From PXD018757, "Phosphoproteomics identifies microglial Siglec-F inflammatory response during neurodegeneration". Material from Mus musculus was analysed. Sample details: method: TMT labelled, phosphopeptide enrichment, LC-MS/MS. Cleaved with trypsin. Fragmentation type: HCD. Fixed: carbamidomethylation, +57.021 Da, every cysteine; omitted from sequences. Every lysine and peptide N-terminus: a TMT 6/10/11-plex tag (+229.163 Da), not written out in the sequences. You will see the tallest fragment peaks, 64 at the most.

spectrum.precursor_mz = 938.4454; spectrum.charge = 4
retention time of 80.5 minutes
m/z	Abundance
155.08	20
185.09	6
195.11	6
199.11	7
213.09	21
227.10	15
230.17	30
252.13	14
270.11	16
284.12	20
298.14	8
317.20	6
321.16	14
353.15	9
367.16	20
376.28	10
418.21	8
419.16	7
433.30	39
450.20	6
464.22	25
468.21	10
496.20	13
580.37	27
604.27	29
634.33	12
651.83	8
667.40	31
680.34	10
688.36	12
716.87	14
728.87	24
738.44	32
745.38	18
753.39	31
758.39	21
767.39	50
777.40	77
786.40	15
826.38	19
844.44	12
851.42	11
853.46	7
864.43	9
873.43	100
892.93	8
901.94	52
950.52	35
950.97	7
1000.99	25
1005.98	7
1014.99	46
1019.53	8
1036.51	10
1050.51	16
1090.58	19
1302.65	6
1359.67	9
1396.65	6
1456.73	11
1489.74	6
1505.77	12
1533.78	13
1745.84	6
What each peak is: 155.08: internal-PG, 185.09: internal-PD-CO, 195.11: internal-PP, 199.11: internal-TP, 213.09: internal-PD, 227.10: internal-PE, 230.17: intact tag, 252.13: internal-PPG, 270.11: internal-PDG, 284.12: internal-GPE, 298.14: internal-PEA, 317.20: b1, 367.16: internal-PDGP, 376.28: y1, 433.30: y2, 464.22: internal-PPGPD, 496.20: internal-PDGPE, 580.37: y3, 634.33: b4, 651.83: y11-H3PO4++, 667.40: y4, 680.34: y12-H3PO4++, 688.36: b12++, 716.87: b13++, 728.87: y13-H3PO4++, 738.44: y5, 758.39: b14-H2O++, 767.39: b14++, 777.40: y14-H3PO4++, 826.38: y14++, 844.44: b6-NH3, 853.46: y6, 864.43: b16-H2O++, 873.43: b16++, 892.93: b17-H2O++, 901.94: b17++, 950.52: y7, 1005.98: b19-H2O++, 1014.99: b19++, 1019.53: y8-H3PO4, 1050.51: b20++, 1090.58: y9-H3PO4, 1302.65: y11-H3PO4, 1359.67: y12-H3PO4, 1456.73: y13-H3PO4, 1505.77: a14, 1533.78: b14, 1745.84: b16
Best candidate: SSTEARPGTSTAGTPDGPEAPPGPDAS[+79.9663]PDASFGK
Confidence in the match: confident, 99%
Calculated mass: 3749.7464 Da
Precursor error: +1.6 ppm
Share of listed intensity explained: 82%
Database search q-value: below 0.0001
Protein's organism: Mus musculus
Residues whose order the peaks leave open: S2-E4, A5-A12, P15-D16, P18-E19, P21-S27